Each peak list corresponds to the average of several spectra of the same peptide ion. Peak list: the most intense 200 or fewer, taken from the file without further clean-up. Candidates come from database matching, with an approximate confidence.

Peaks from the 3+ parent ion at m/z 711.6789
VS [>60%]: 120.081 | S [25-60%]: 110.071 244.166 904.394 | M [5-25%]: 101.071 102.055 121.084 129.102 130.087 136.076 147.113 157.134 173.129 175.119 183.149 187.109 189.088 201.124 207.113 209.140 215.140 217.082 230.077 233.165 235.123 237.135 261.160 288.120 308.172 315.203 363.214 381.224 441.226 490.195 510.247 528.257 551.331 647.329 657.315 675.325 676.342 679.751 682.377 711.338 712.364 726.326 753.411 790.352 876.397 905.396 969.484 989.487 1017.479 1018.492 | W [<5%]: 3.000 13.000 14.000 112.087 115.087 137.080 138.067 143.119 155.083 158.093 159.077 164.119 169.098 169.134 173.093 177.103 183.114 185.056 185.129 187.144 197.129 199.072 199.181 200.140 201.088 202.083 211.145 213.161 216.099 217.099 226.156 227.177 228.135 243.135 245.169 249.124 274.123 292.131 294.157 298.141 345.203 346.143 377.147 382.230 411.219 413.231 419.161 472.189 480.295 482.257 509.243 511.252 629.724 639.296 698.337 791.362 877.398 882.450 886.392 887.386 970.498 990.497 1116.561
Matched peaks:
147.113  y1
244.166  y2
381.224  y3
480.295  y4
551.331  y5
682.377  y6
753.411  y7
882.450  y8
969.484  y9
1116.561  y10
237.135  b2
294.157  b3
441.226  b4
528.257  b5
675.325  b6
790.352  b7
904.394  b8
1017.479  b9
509.243  b9^2+
726.326  b13^2+
129.102  y1-H2O
130.087  y1-NH3
226.156  y2-H2O
363.214  y3-H2O
989.487  y18-H2O^2+
510.247  b5-H2O
657.315  b6-H2O
886.392  b8-H2O
209.140  a2
413.231  a4
647.329  a6
876.397  a8
173.093  internal EA-CO
189.088  internal SE-CO
199.072  internal SE-H2O
200.140  internal NL-CO
201.088  internal EA
202.083  internal N(deam)N-CO
217.082  internal SE
228.135  internal NL
230.077  internal N(deam)N
233.165  internal LF-CO
235.123  internal HP
261.160  internal LF
274.123  internal AMA
288.120  internal SEA
292.131  internal GFS
308.172  internal AVH
377.147  internal FN(deam)N
419.161  internal SEAM
102.055  imm(E)
110.071  imm(H)
120.081  imm(F)
121.084  imm(F) iso1
245.169  y2 iso1
382.230  y3 iso1
511.252  b5-H2O iso1
791.362  b7 iso1
877.398  a8 iso1
887.386  b8-H2O iso1
905.396  b8 iso1
970.498  y9 iso1
1018.492  b9 iso1
Sequences that fit:
#1 HVGFSFN(deam)NLFSEAMAVHPK - 0.80
#2 HVGFSFNN(deam)LFSEAMAVHPK - 0.15
The peaks do not settle the modification site.
Protein match: Cation/acetate symporter ActP (actP, P32705)
Residues: 229-247
Protein's organism: Escherichia coli

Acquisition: The sample material stems from Escherichia coli. Ion dissociation was performed by HCD.